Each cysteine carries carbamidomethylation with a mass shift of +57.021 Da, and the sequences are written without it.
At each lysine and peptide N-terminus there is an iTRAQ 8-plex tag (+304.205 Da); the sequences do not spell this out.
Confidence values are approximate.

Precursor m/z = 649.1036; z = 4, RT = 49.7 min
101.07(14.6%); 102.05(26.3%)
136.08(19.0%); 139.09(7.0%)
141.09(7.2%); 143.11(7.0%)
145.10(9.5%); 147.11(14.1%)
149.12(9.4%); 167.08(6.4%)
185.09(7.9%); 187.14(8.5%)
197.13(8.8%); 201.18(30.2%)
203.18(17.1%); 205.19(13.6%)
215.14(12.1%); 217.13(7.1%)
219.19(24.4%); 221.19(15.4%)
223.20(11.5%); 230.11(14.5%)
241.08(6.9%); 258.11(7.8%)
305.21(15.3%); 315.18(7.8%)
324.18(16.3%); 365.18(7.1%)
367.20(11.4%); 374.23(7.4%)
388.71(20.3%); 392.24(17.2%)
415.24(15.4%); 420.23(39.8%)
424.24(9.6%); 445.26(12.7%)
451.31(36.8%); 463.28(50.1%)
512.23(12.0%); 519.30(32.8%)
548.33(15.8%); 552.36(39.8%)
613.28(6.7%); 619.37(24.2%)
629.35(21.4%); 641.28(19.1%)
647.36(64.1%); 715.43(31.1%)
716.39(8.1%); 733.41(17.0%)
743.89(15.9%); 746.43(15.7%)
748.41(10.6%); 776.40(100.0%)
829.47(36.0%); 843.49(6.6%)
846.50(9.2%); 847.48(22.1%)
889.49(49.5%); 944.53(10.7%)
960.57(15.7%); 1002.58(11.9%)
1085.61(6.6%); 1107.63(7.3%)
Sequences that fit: {"SAPSVTLFPPSTEELNAN(-17.03)K": "more likely than not, 75%"}
Explained peaks:
- b4, 647.36
- b2, 463.28
- y1, 451.31
- b6-H2O, 829.47
- immonium E, 102.05
- y3, 619.37
- b6, 847.48
- b4-H2O, 629.35
- int PPSTEE, 641.28
- b1, 392.24
- y4, 733.41
- y11++, 743.89
- y2, 548.33
- b7, 960.57
- b5, 746.43
- y5-NH3++, 415.24
- whole tag, 305.21
- b2-H2O, 445.26
- int PPSTE, 512.23
- y5, 846.50
- y4-NH3, 716.39
- b8, 1107.63

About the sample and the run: The analysed material came from Capra hircus. Conditions of this sample: strain: Anhui white goat; material: ovary; itraq mix: prepubertal and pubertal ovaries. The proteins were cleaved with trypsin. The mass spectrometer used for acquisition was Q Exactive HF.